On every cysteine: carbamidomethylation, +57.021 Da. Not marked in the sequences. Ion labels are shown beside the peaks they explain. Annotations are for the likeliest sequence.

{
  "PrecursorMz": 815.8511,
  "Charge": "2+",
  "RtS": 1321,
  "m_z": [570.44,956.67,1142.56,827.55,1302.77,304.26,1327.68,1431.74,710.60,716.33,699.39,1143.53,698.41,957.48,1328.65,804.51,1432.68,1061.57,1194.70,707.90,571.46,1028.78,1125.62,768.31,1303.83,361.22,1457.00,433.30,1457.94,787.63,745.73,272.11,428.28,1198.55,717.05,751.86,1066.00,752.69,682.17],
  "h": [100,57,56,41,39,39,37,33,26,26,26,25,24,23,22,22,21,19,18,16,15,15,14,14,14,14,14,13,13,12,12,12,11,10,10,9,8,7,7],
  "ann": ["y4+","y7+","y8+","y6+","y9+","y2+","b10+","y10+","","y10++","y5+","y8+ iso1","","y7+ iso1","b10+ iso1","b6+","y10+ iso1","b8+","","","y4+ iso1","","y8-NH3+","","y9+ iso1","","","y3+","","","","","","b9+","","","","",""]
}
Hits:
* AKECWEQEHEER | 99%
Modified residues: only the fixed ones
Elemental formula: C67H99N21O25S
Matched intensity: 73%
Bonds covered: 9 of 11
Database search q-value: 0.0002
Protein match: Troponin I, slow skeletal muscle (Tnni1, Q9WUZ5)
Organism: Mus musculus
Observed mass: 1629.688 Da

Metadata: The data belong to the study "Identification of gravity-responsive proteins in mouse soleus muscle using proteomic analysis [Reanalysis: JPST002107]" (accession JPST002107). The origin of the sample is Mus musculus. Digestion was done with trypsin. Instrument: LTQ Orbitrap Elite; fragmentation: CID. Low-resolution MS/MS; allow 0.5 m/z on fragment masses.